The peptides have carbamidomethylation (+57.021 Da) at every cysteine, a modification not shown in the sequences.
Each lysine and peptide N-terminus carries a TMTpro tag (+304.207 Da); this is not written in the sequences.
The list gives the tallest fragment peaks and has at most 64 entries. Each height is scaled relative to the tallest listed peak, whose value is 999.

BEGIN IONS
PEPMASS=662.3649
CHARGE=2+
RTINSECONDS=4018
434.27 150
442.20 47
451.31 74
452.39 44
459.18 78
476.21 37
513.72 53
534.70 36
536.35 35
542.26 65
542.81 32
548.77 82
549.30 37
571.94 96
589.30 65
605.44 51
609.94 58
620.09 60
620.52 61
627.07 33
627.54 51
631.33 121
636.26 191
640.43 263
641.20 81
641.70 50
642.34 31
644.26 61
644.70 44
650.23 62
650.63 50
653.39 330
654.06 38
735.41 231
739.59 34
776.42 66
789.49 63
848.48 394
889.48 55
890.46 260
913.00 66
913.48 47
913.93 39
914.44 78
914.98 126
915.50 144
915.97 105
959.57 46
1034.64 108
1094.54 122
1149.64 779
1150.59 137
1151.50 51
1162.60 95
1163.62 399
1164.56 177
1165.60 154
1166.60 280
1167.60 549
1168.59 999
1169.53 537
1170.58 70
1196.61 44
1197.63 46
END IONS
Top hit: ETTVLWDR
Confidence: high
Lower-ranked matches: nothing close
Elemental formula: C53[13C]7H95N13[15N]2O18
Calculated monoisotopic mass: 1322.7155 Da
Mass error: -0.2 ppm
Share of listed intensity explained: 32%
Bond coverage: 7 of 7
Precursor neutral mass: 1322.715 Da
Stretches of unproven order: none
Assigned peaks: 434.27 = b1, 459.18 = y3-NH3, 476.21 = y3, 589.30 = y4, 636.26 = b3, 653.39 = precursor-H2O++, 735.41 = b4, 789.49 = y6, 848.48 = b5, 890.46 = y7, 1034.64 = b6, 1149.64 = b7, 1150.59 = b7 13C

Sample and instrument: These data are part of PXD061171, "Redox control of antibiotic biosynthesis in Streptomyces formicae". Sample source (organism): Streptomyces formicae. Sample details: material: whole-cell biomass; medium: SFM agar; time: 5 days growth. enzyme=trypsin. The mass spectrometer used was Orbitrap Eclipse, with CID as the fragmentation method. The fragment scans are low resolution (about ±0.5 m/z).